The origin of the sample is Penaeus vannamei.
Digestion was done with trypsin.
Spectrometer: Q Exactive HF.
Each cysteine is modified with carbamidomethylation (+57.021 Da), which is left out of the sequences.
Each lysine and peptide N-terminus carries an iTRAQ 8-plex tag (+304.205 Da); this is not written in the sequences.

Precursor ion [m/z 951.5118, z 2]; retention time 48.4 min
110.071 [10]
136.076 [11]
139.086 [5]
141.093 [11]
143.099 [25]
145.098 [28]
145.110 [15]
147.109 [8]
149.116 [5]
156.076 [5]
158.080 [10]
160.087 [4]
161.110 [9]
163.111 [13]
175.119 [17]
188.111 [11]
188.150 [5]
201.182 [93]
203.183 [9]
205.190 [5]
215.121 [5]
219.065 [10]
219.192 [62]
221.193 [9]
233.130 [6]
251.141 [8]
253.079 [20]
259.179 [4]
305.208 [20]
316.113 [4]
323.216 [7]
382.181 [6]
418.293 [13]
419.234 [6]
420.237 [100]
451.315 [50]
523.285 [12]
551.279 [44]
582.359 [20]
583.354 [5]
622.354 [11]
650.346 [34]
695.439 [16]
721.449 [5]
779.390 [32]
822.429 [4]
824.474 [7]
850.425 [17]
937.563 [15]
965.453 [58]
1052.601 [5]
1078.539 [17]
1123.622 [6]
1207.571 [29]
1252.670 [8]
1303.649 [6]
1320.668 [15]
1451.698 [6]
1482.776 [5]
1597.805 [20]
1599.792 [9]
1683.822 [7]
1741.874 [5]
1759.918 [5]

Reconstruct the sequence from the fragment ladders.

For the precursor at m/z 951.5118 in charge state 2+, the neutral mass is 1901.009 Da.

In the y series, reading runs from the C-terminus and begins at water plus a proton (19.018):
y1 451.315: +432.297 = K(+304.21)
y2 582.359: +131.044 = M
y3 695.439: +113.080 = L/I
y4 824.474: +129.035 = E
y5 937.563: +113.089 = L/I
y6 1052.601: +115.038 = D
y7 1123.622: +71.021 = A
y8 1252.670: +129.048 = E
y10 1482.776: +230.106 = possibly E + T, or M + V
End of the y ladder to MH+: 419.24 = D with the terminal +304.21

b ions read from the N-terminal end; the starting point is a proton (1.007):
b1 420.237: +419.230 = D with the terminal +304.21
b2 551.279: +131.042 = M
b3 650.346: +99.067 = V
b4 779.390: +129.044 = E
b5 850.425: +71.035 = A
b6 965.453: +115.028 = D
b7 1078.539: +113.086 = L/I
b8 1207.571: +129.032 = E
b9 1320.668: +113.097 = L/I
b10 1451.698: +131.030 = M
Final b -> MH+ less water: 432.31 = K(+304.21)

The peptide that matches is DMVEADIELMK, with a calculated mass of 1901.010 Da. Note that the steps do not separate L from I.

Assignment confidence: 0.99
Interpreted peaks:
451.315 y1 +K
582.359 y2 +M
695.439 y3 +L
824.474 y4 +E
937.563 y5 +I
1052.601 y6 +D
1123.622 y7 +A
1252.670 y8 +E
1482.776 y10 +MV
420.237 b1 +D
551.279 b2 +M
650.346 b3 +V
779.390 b4 +E
850.425 b5 +A
965.453 b6 +D
1078.539 b7 +I
1207.571 b8 +E
1320.668 b9 +L
1451.698 b10 +M
523.285 a2
622.354 a3
822.429 a5
316.113 int(EAD)